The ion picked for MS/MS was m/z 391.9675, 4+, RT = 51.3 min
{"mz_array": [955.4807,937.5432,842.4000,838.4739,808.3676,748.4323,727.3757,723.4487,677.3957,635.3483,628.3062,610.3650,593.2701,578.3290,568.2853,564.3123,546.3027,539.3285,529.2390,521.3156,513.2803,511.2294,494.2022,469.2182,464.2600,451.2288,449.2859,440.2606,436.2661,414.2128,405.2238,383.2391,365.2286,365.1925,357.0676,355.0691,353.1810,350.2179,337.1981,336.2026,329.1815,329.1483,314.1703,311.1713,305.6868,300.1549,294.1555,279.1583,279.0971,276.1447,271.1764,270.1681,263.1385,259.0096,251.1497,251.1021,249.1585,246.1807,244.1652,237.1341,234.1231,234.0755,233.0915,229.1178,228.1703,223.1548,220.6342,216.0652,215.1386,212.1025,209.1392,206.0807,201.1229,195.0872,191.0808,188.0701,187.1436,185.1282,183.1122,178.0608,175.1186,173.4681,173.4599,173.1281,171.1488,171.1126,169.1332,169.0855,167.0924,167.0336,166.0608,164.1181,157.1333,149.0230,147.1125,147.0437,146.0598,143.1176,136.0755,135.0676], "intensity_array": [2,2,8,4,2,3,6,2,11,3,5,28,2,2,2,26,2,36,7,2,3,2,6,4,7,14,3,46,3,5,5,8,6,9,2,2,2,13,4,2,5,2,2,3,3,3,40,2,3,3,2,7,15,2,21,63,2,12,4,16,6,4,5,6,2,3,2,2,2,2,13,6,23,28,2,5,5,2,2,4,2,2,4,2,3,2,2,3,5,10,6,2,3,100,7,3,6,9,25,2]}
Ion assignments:
| m/z | ion |
|---|---|
| 147.1125 | y1 +K |
| 246.1807 | y2 +V |
| 383.2391 | y3 +H |
| 440.2606 | y4 +G |
| 220.6342 | y4++ |
| 539.3285 | y5 +V |
| 270.1681 | y5++ |
| 610.3650 | y6 +A |
| 305.6868 | y6++ |
| 723.4487 | y7 +L |
| 838.4739 | y8 +D |
| 937.5432 | y9 +V |
| 279.0971 | b2 +DY |
| 529.2390 | b4 +IH |
| 628.3062 | b5 +V |
| 727.3757 | b6 +V |
| 842.4000 | b7 +D |
| 955.4807 | b8 +L |
| 228.1703 | y2-H2O |
| 365.2286 | y3-H2O |
| 578.3290 | y11-H2O++ |
| 511.2294 | b4-H2O |
| 251.1021 | a2 |
| 294.1555 | internal VGH |
| 300.1549 | internal DLA |
| 314.1703 | internal VVD |
| 336.2026 | internal HVV |
| 350.2179 | internal IHV |
| 365.1925 | internal AVGH |
| 414.2128 | internal YIH |
| 449.2859 | internal IHVV |
| 451.2288 | internal HVVD |
| 513.2803 | internal YIHV |
| 136.0755 | imm Y |
Peptide: DYIHVVDLAVGHVK
How sure: 0.99
Calculated monoisotopic mass: 1563.8409 Da
Mass error: -0.0 ppm
Intensity explained: 46%
Backbone bonds with an ion: 11 of 13
Observed mass: 1563.841 Da

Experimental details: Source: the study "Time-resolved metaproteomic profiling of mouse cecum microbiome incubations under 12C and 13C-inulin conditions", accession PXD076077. Peptides were generated by digestion with trypsin. Tandem mass spectra were obtained on Orbitrap Fusion by means of HCD fragmentation.